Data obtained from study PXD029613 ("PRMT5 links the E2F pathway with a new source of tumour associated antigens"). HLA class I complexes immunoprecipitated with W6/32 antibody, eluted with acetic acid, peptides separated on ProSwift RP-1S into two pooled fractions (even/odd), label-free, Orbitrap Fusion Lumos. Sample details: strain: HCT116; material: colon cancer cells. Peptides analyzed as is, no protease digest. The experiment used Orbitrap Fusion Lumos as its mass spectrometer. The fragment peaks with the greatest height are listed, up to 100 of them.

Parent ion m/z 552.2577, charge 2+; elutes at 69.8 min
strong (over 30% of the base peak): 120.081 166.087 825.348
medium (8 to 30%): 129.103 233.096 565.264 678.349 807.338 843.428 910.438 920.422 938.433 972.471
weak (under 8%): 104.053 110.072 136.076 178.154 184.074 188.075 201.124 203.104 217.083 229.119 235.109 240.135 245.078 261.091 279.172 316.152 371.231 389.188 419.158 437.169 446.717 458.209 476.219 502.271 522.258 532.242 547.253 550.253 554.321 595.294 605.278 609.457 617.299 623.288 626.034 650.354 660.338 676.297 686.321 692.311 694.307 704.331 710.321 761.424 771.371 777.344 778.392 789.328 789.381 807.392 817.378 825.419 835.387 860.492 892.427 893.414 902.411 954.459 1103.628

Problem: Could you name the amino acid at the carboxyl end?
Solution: Phenylalanine, i.e. F.

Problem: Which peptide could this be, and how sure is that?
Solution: MEKSFSDLF
Chance of being right: 0.99

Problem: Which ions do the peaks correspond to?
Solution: [(104.053, "imm. M"), (120.081, "imm. F"), (166.087, "y1+"), (201.124, "int. DL-CO"), (229.119, "int. DL"), (233.096, "a2+"), (235.109, "int. SF"), (261.091, "b2+"), (279.172, "y2+"), (316.152, "int. SDL"), (389.188, "b3+"), (437.169, "int. SFSD"), (458.209, "b4-H2O+"), (476.219, "b4+"), (595.294, "a5+"), (605.278, "b5-H2O+"), (623.288, "b5+"), (692.311, "b6-H2O+"), (710.321, "b6+"), (807.338, "b7-H2O+"), (825.348, "b7+"), (825.419, "y7-H2O+"), (843.428, "y7+"), (910.438, "a8+"), (920.422, "b8-H2O+"), (938.433, "b8+"), (954.459, "y8-H2O+"), (972.471, "y8+")]

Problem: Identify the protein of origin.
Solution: Transforming acidic coiled-coil-containing protein 3 (TACC3, Q9Y6A5), residues 718 to 726.

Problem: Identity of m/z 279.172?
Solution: The signal at m/z 279.172 corresponds to y2+, namely the last 2 residues (LF), charge 1+.

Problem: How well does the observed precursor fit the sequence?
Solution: m/z (calc) = 552.2575; error = +0.3 ppm.